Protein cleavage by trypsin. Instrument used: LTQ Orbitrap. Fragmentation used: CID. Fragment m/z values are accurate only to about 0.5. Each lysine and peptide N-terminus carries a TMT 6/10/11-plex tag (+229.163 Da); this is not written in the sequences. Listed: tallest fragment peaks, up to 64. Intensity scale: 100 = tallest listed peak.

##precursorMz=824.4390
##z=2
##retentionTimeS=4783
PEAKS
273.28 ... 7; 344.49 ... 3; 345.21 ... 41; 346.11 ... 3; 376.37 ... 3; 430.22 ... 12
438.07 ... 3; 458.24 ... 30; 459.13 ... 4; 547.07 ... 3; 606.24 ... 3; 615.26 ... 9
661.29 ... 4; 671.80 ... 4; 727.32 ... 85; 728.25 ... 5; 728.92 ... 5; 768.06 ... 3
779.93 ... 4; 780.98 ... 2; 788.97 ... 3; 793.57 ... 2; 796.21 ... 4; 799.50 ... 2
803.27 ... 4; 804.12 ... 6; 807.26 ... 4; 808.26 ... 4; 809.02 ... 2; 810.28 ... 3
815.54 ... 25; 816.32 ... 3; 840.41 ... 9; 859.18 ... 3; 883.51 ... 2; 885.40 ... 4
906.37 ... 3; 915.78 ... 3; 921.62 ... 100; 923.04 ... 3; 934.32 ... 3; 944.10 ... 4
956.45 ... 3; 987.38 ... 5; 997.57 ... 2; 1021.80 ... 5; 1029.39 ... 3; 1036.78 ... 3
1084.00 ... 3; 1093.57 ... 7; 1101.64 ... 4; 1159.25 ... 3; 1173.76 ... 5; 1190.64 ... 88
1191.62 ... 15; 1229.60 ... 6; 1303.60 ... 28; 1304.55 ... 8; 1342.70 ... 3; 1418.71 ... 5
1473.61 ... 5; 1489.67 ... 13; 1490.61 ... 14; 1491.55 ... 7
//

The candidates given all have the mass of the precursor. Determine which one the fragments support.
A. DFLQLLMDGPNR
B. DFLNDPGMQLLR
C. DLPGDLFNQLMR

The answer is DLPGDLFNQLMR, option C. b and y ions with a match: 5 for A, 3 for B and 17 for C.

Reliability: almost certain, 99%
Identified fragments: y7 921.62, y10 1190.64, b5 727.32, b1 345.21, b2 458.24, y11 1303.60, precursor-H2O^2+ 815.54, y10 13C 1191.62, a2 430.22, b6 840.41, y11 13C 1304.55, y9 1093.57, b9 1229.60, b7 987.38, b11 1473.61, b5 13C 728.25, y6 808.26, b8 1101.64, b2 13C 459.13, y5 661.29, b10 1342.70